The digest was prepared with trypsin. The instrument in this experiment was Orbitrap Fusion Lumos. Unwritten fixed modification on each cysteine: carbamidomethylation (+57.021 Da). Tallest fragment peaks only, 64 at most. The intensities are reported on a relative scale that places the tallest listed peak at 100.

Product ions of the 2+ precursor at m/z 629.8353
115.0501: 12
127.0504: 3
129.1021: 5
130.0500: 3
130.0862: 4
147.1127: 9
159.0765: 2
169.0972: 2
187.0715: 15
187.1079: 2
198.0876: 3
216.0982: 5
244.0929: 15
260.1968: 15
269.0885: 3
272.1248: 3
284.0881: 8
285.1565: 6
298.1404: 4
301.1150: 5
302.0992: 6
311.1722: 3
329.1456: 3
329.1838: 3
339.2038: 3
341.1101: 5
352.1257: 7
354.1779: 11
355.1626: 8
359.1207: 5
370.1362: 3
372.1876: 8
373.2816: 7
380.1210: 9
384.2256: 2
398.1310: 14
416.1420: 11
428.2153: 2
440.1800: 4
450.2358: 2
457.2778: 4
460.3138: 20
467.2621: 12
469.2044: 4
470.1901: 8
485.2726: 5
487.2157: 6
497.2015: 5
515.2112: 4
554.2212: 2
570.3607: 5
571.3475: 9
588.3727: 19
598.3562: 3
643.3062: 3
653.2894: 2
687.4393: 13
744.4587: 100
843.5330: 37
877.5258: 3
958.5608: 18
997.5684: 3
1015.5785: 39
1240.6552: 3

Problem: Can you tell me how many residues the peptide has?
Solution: 13 residues in total.

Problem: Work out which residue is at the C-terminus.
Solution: K = lysine.

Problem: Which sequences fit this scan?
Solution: GGEGDVGVQSILK
Conf.: firm
Also possible: none

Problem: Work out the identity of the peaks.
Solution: 115.0501 is b_2, 129.1021 is y_1-18, 130.0862 is y_1-17, 147.1127 is y_1, 159.0765 is int GE-28, 187.0715 is int GE, 216.0982 is a_3, 244.0929 is b_3, 260.1968 is y_2, 272.1248 is int GDV, 284.0881 is int EGD-18, 285.1565 is int GVQ, 301.1150 is b_4, 302.0992 is int EGD, 311.1722 is int QSI-18, 329.1456 is int GDVG, 329.1838 is int QSI, 359.1207 is int GEGD, 372.1876 is int GVQS, 373.2816 is y_3, 384.2256 is int VGVQ, 398.1310 is b_5-18, 416.1420 is b_5, 460.3138 is y_4, 487.2157 is a_6, 497.2015 is b_6-18, 515.2112 is b_6, 554.2212 is b_7-18, 570.3607 is y_5-18, 571.3475 is y_5-17, 588.3727 is y_5, 653.2894 is b_8-18, 687.4393 is y_6, 744.4587 is y_7, 843.5330 is y_8, 958.5608 is y_9, 997.5684 is y_10-18, 1015.5785 is y_10